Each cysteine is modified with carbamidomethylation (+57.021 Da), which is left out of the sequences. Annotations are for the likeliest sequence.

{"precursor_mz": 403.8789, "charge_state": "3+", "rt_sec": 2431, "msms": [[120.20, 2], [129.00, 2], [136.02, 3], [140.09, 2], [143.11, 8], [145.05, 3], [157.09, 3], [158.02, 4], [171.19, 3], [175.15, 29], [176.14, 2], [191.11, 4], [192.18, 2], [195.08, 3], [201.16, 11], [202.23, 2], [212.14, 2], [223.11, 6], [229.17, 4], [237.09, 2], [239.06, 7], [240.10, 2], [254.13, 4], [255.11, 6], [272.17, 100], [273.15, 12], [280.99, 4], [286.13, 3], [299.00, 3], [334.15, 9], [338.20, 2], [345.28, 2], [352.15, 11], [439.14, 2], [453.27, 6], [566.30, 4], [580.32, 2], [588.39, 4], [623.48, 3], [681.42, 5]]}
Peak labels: 272.17 is y2+; 175.15 is y1+; 145.05 is b2+
Sequence: SGIDLTHVDPR, 90%
Modified residues: none
Formula: C51H84N16O18
Theoretical neutral mass: 1208.6149 Da
Matched intensity: 45%
Species: Mycolicibacterium smegmatis
Stretches of unproven order: S1-G2, I3-D9

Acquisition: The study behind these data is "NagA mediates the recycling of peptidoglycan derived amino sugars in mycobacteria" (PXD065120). The sample under study is from Mycolicibacterium smegmatis. Sample details: material: whole cells; medium: Middlebrook 7H9; time: mid-exponential phase (OD600 0.8); genotype: nagA deletion mutant. enzyme=trypsin. Data acquired on Orbitrap Fusion. The fragment scans are low resolution (about ±0.5 m/z).